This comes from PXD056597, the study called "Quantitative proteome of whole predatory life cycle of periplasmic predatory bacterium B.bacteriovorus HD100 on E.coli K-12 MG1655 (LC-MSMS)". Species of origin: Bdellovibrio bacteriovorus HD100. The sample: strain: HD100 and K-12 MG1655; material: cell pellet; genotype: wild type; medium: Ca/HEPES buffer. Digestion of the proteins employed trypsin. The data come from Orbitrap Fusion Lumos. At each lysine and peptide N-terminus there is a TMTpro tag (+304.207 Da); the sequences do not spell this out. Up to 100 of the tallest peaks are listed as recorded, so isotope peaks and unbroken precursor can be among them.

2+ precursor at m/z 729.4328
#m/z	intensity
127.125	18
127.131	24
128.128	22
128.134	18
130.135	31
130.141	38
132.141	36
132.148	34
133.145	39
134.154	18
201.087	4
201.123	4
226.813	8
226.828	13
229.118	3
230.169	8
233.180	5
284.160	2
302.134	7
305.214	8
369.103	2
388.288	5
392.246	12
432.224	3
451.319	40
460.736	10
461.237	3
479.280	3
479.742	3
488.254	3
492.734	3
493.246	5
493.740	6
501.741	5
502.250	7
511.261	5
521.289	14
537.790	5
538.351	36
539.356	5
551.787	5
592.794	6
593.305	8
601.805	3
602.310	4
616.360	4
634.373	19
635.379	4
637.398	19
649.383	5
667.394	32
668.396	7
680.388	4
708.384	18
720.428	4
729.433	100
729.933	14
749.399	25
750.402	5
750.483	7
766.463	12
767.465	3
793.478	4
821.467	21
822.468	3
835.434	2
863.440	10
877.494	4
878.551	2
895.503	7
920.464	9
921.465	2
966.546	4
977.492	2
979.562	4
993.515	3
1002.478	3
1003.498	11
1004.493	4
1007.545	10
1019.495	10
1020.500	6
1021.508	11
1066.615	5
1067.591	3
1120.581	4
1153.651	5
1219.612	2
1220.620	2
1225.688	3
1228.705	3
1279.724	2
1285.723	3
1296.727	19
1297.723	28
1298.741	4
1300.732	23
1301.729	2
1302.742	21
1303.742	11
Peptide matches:
* SSTQLWK | 99%
Molecular formula: C54[13C]14H110N12[15N]4O18
Calculated monoisotopic mass: 1456.8535 Da
Mass error: -1.7 ppm
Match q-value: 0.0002
Source protein: Replication restart protein PriA (priA, Q6MGZ0)
Measured neutral mass: 1456.851 Da
Peak annotations:
m/z 127.13: reporter ion
m/z 127.13: reporter ion
m/z 128.13: reporter ion
m/z 128.13: reporter ion
m/z 130.14: reporter ion
m/z 130.14: reporter ion
m/z 132.14: reporter ion
m/z 132.15: reporter ion
m/z 133.15: reporter ion
m/z 134.15: reporter ion
m/z 305.21: cleaved tag
m/z 392.25: b1
m/z 451.32: y1
m/z 479.28: b2
m/z 637.40: y2
m/z 680.39: a4
m/z 708.38: b4
m/z 720.43: precursor-H2O++
m/z 729.43: precursor++
m/z 729.93: precursor++ 13C
m/z 750.48: y3
m/z 793.48: a5
m/z 821.47: b5
m/z 822.47: b5 13C
m/z 1007.55: b6
m/z 1066.62: y6
Another precursor seems to contribute: SELDNGTVTAEVESK, charge 3, m/z 729.73; its peaks: b2 521.29, y2 538.35, b3 634.37, y3 667.39, b4 749.40, y4 766.46, b5 863.44, y5 895.50, b6 920.46, y6 966.55, b7 1021.51, y7 1067.59, b8 1120.58